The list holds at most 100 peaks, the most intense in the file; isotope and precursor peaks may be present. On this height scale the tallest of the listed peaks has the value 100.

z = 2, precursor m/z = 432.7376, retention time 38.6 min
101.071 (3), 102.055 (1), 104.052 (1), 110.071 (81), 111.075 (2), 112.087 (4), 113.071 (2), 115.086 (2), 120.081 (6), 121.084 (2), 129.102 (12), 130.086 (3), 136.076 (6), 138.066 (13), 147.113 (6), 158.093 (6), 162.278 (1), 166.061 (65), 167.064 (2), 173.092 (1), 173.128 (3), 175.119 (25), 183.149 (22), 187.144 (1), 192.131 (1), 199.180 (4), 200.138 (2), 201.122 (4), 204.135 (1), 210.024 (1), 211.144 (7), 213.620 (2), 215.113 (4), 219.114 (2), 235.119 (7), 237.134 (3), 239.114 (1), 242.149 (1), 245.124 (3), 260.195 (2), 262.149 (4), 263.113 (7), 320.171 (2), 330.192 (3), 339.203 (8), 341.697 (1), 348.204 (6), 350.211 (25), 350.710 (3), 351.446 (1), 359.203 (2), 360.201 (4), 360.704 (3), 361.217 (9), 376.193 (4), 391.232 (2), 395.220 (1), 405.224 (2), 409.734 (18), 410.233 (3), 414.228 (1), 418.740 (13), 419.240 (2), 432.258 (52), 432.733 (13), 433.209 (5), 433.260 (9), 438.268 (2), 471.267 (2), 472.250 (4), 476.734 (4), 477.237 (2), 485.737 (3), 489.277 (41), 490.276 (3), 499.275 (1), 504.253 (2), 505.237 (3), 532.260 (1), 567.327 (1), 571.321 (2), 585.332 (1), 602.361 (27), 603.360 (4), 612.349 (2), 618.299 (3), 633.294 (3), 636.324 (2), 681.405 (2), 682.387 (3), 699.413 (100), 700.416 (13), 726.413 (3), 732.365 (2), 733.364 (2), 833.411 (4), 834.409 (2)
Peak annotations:
y6: 699.413
H immonium: 110.071
b1: 166.061
y4: 489.277
y5: 602.361
y1: 175.119
y6++: 350.211
PI-CO internal: 183.149
y6 isotope: 700.416
parent++: 432.733
a1: 138.066
y3: 361.217
PIQ internal: 339.203
b2: 263.113
a2: 235.119
PI internal: 211.144
a3: 348.204
y1-NH3: 158.093
y2: 262.149
y4-NH3: 472.250
R-NH3 immonium: 112.087
y5 isotope: 603.360
b3: 376.193
y6-NH3: 682.387
y4 isotope: 490.276
y6++ isotope: 350.710
Q immonium: 101.071
y2-NH3: 245.124
b4: 504.253
y6-H2O: 681.405
H immonium isotope: 111.075
PIQV internal: 438.268
y4-H2O: 471.267
b1 isotope: 167.064
IQ internal: 242.149
y6-NH3++: 341.697
y5-NH3: 585.332
Putative IDs:
1. [Formyl]-HPIQVSR, 90%
Elemental formula: C37H61N13O11
Theoretical neutral mass: 863.4614 Da
Precursor mass error: -0.8 ppm
Bonds covered: 6 of 6
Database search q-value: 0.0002
From protein: ATPase family AAA domain-containing protein 3A (Atad3a, Q925I1)
Location: 298-304
Protein's organism: Mus musculus
Observed mass: 863.461 Da

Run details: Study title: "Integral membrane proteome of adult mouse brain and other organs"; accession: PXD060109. Sampled organism(s): Mus musculus. Experimental condition: genotype: wild type; material: spleen; extract: integral membrane fraction (carbonate-extracted); time: adult. Digestion protease: trypsin.